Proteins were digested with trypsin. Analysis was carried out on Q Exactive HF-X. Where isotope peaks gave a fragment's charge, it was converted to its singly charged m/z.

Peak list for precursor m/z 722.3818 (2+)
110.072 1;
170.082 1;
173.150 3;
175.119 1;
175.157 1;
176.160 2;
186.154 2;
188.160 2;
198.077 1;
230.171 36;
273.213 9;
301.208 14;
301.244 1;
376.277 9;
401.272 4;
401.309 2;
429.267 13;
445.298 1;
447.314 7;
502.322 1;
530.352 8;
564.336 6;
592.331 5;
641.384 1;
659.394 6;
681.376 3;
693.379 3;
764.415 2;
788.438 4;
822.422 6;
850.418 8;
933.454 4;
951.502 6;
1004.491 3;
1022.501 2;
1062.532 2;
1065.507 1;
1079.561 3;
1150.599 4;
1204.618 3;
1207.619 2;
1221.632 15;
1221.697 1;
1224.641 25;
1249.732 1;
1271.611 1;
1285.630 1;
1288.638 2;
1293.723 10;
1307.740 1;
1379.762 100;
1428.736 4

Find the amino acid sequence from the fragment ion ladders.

A neutral mass of 1442.749 Da follows from the precursor at m/z 722.3818 with charge 2+.

The b series goes from the N-terminus, and its starting value is a proton (1.007):
b1 301.208: +300.201 = A with the terminal +229.16
b2 429.267: +128.059 = Q
b3 592.331: +163.064 = Y
b5 850.418: +258.087 = a gap consistent with E + E
Final b -> MH+ less water: 575.33 = an unread stretch

Putting the steps together: [+229.1629]-AQY[258.087 Da][575.33 Da]. This is not a full sequence.

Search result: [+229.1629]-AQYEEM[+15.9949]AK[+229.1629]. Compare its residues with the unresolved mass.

EE accounts for the 258.087 gap (calc. 258.085).
M[+15.9949]AK[+229.1629] accounts for the 575.33 gap (calc. 575.330).
The peptide's calculated mass is 1442.748 Da.

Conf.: firm
Peak assignments: intact tag at 230.17, a1+ at 273.21, b1+ at 301.21, y1+ at 376.28, a2+ at 401.27, b2+ at 429.27, y2+ at 447.31, y3-CH4SO+ at 530.35, a3+ at 564.34, b3+ at 592.33, y4-CH4SO+ at 659.39, y5-CH4SO+ at 788.44, a5+ at 822.42, b5+ at 850.42, b6-CH4SO+ at 933.45, y6-CH4SO+ at 951.50, b7-CH4SO+ at 1004.49, y7-CH4SO+ at 1079.56